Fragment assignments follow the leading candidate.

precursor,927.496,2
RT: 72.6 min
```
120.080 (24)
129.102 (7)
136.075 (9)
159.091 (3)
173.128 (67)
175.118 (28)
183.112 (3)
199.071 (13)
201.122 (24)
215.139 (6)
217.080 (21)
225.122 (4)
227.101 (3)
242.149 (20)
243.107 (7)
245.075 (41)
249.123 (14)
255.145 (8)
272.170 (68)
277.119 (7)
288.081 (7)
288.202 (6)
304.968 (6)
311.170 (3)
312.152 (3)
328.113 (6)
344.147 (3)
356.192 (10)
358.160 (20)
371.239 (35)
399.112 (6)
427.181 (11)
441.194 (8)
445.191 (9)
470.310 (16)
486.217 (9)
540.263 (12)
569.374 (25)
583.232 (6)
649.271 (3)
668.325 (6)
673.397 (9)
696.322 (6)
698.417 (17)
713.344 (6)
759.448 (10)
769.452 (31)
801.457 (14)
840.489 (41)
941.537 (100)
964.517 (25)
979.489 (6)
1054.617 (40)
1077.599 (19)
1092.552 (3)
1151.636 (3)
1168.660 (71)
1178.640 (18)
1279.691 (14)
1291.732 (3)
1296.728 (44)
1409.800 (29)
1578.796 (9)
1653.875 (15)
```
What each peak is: a2 (173.13); y1 (175.12); b2-H2O (183.11); b2 (201.12); internal-LT (215.14); internal-N(deam)E-CO (217.08); internal-LQ (242.15); internal-QN (243.11); internal-N(deam)E (245.08); y2-NH3 (255.15); y2 (272.17); internal-LQN (356.19); internal-N(deam)EL (358.16); y3 (371.24); b4-H2O (427.18); b4 (445.19); y4 (470.31); internal-N(deam)ELQ (486.22); b5-H2O (540.26); y5 (569.37); b6-H2O (668.33); y6 (698.42); y7 (769.45); y8 (840.49); y9 (941.54); y10 (1054.62); y11-NH3 (1151.64); y11 (1168.66); y12-NH3 (1279.69); y12 (1296.73); y13 (1409.80); y15 (1653.88)
Match: TVN(deam)ELQNLTAAEVVVPR
P(correct): 98%
Formula: C80H136N22O28
Calculated monoisotopic mass: 1852.9894 Da
Observed mass: 1852.977 Da
Residues whose order the peaks leave open: T1-V2, N3-E4

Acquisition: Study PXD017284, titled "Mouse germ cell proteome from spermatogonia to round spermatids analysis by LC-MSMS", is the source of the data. The sample was obtained from Mus musculus. Conditions of this sample: material: male germ cells; fraction: fraction 1. The digesting enzyme was trypsin. Tandem mass spectra were obtained on Q Exactive HF by means of HCD fragmentation.